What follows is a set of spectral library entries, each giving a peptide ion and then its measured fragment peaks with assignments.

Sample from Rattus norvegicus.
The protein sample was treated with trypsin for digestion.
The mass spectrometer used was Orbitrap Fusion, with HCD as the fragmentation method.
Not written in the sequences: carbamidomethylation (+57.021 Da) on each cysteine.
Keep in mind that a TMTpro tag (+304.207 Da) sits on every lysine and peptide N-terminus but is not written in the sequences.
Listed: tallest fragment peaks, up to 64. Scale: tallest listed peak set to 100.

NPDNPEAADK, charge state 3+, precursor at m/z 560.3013
419.257 <100>(b1+) 745.379 <88>(b4+) 227.103 <52>(internal-PE) 451.320 <50>(y1+) 631.337 <48>(b3+) 566.346 <44>(y2+) 637.383 <42>(y3+) 708.421 <35>(y4+)
199.108 <29>(internal-PE-CO) 298.140 <19>(internal-PEA) 305.214 <16>(cleaved tag) 327.130 <14>(internal-PDN) 477.728 <11> 230.170 <11> 717.384 <11>(a4+) 728.353 <9>(b4-NH3+)
310.103 <8> 819.453 <8>(y5-H2O+) 391.263 <7>(a1+) 700.358 <7> 307.092 <7> 173.498 <6> 213.087 <6>(internal-PD) 388.288 <6>
727.370 <6>(b4-H2O+) 195.076 <6> 837.463 <6>(y5+) 175.119 <6> 316.172 <6> 468.722 <5> 500.283 <5> 233.180 <5>
374.236 <5> 458.756 <5>(y6-H2O++) 373.193 <5> 648.364 <5> 413.206 <5> 282.108 <4> 399.209 <4> 364.680 <4>
421.719 <4> 467.762 <4>(y6++) 212.103 <4>(internal-NP) 744.377 <4> 302.175 <4> 418.254 <4> 450.317 <4> 309.119 <3>
369.177 <3>(internal-PEAA) 376.251 <3> 516.310 <3>(b2+) 201.087 <3>(internal-EA) 934.515 <3>(y6+) 620.357 <3>(y3-NH3+) 426.245 <3> 293.661 <3>
185.092 <3>(internal-PD-CO) 279.098 <3> 412.714 <3> 322.241 <3> 454.725 <3> 565.344 <3> 222.157 <3> 548.337 <3>(y2-H2O+)
Certainty: 99%

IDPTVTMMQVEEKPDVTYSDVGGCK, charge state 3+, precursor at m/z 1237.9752
533.326 <100>(b2+) 305.214 <34>(cleaved tag) 418.299 <29>(b1+) 230.170 <24> 725.394 <23>(y4+) 390.304 <18>(a1+) 824.462 <18>(y5+) 388.288 <17>
451.320 <16>(y1+) 233.180 <11> 830.494 <10>(b5+) 668.372 <9>(y3+) 931.541 <8>(b6+) 173.501 <8> 1602.783 <8>(y12+ isotope) 1056.575 <8>(b13++ isotope)
1601.781 <7>(y12+) 731.426 <7>(b4+) 1026.521 <6>(y7+) 611.350 <6>(y2+) 457.269 <6> 1189.584 <5>(y8+) 1062.583 <5>(b7+) 1056.073 <5>(b13++)
232.177 <5> 1162.612 <5> 381.213 <4> 1321.682 <4>(b9+) 1291.636 <4>(y9+ isotope) 466.274 <4> 1018.045 <4> 1193.622 <4>(b8+)
562.352 <4>(internal-EK) 1290.633 <4>(y9+) 939.488 <4>(y6+) 532.322 <4> 1389.698 <4>(y10+) 691.395 <3>(internal-EEK) 260.106 <3>(internal-MQ) 812.485 <3>(b5-H2O+)
1421.753 <3> 913.532 <3>(b6-H2O+) 312.156 <3>(internal-PDV) 713.415 <2>(b4-H2O+) 1579.821 <2> 406.745 <2> 1042.076 <2> 296.124 <2>(internal-DPT-H2O)
461.341 <2> 213.087 <2>(internal-DP) 512.253 <2> 314.135 <2>(internal-DPT) 492.195 <2>(internal-TMMQ) 1590.801 <2> 179.170 <2> 173.150 <2>
181.097 <2> 802.498 <2>(a5+) 304.211 <2> 395.193 <2> 248.194 <2> 1196.622 <2> 727.391 <2> 1211.652 <2>(b16++)
Certainty: 99%

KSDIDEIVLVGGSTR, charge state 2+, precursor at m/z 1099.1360
1030.588 <100>(y10+) 173.498 <77> 697.399 <56> 754.945 <56>(b8++) 230.170 <51> 1258.698 <49>(y12+) 477.242 <46>(y5+) 705.409 <46>(b7++)
175.119 <38>(y1+) 451.320 <33> 305.214 <32>(cleaved tag) 1167.684 <32>(b5+) 1107.651 <31> 173.503 <29> 939.575 <29>(b3+) 648.868 <28>
1090.130 <25>(prec-H2O++) 737.516 <23>(b1+) 811.485 <23>(b9++) 788.464 <22>(y8+) 551.294 <21> 1619.875 <20> 901.545 <19>(y9+) 1091.508 <19>
680.371 <19> 548.373 <18> 990.464 <17> 689.393 <17>(y7+) 579.287 <17> 420.221 <17>(y4+) 558.293 <16>(y6-H2O+) 1279.738 <16>
1145.615 <15>(y11+) 1460.754 <15>(y14+) 576.310 <14>(y6+) 1968.106 <14> 418.298 <12> 276.167 <11>(y2+) 947.036 <11> 362.236 <11>
419.257 <11> 233.180 <11> 709.519 <10>(a1+) 1116.622 <9> 467.241 <9> 983.557 <9> 995.643 <8> 248.194 <8>
1073.497 <8> 958.994 <8> 1522.315 <8> 1091.083 <8> 1208.697 <8> 378.375 <8> 919.423 <7> 460.214 <7>(y5-NH3+)
1093.733 <7> 310.412 <7> 625.231 <7> 703.489 <7> 429.554 <7> 874.560 <7> 458.572 <7> 716.876 <7>
Certainty: 99%